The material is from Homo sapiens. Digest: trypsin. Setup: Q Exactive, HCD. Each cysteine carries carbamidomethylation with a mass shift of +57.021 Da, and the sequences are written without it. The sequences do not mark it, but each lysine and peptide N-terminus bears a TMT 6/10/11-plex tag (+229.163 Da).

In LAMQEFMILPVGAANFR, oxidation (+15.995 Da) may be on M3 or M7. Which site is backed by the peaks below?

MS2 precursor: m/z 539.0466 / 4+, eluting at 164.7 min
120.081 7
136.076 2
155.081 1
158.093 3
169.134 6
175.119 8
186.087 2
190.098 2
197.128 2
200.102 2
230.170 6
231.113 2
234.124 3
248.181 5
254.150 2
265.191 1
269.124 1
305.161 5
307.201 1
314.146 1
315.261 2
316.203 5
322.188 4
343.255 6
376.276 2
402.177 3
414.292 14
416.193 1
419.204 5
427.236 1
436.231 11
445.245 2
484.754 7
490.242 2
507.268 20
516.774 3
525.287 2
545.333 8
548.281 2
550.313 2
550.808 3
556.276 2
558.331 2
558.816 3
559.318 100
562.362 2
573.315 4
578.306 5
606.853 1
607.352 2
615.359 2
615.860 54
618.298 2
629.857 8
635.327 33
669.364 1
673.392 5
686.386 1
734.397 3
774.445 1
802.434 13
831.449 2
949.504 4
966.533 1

The site that agrees with b3 at 545.333, b4 at 673.392 and b5 at 802.434 is M7 and not M3. With the modification at M7, the peptide reads LAMQEFM(ox)ILPVGAANFR.

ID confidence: 0.90
Peaks accounted for: 175.119 is y1 | 322.188 is y2 | 436.231 is y3 | 507.268 is y4 | 578.306 is y5 | 635.327 is y6 | 734.397 is y7 | 831.449 is y8 | 343.255 is b1 | 414.292 is b2 | 545.333 is b3 | 673.392 is b4 | 802.434 is b5 | 949.504 is b6 | 158.093 is y1-17 | 305.161 is y2-17 | 419.204 is y3-17 | 490.242 is y4-17 | 618.298 is y6-17 | 315.261 is a1 | 774.445 is a5 | 200.102 is internal GAA | 254.150 is internal PVG | 314.146 is internal GAAN | 120.081 is imm(F) | 230.170 is cleaved tag